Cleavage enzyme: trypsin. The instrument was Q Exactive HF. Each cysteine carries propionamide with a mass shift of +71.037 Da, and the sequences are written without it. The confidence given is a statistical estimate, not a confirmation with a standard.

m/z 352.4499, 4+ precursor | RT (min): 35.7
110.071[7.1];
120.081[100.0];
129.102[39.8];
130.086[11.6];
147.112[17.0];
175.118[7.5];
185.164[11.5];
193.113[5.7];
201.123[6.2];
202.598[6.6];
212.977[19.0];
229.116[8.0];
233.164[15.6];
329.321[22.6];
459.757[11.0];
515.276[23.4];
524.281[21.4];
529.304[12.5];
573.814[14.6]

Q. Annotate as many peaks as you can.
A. {"147.112": "y1", "529.304": "y4", "459.757": "y7^2", "524.281": "y8^2", "573.814": "y9^2", "129.102": "y1-H2O", "130.086": "y1-NH3", "515.276": "y8-H2O^2", "233.164": "a2", "201.123": "internal VE-CO", "229.116": "internal VE", "120.081": "imm(F)"}

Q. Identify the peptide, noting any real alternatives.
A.
1. FLVENFKERPK - 0.99

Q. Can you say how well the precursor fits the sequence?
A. Expected m/z 352.4502; deviation -0.9 ppm.

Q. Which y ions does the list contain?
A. y1, y4, y7, y8 and y9.

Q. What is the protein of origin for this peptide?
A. Sushi domain containing 2 (SUSD2, F1MSE7), residues 671 to 681.

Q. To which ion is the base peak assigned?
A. m/z 120.081 is assigned as imm(F), that is, the immonium ion of phenylalanine.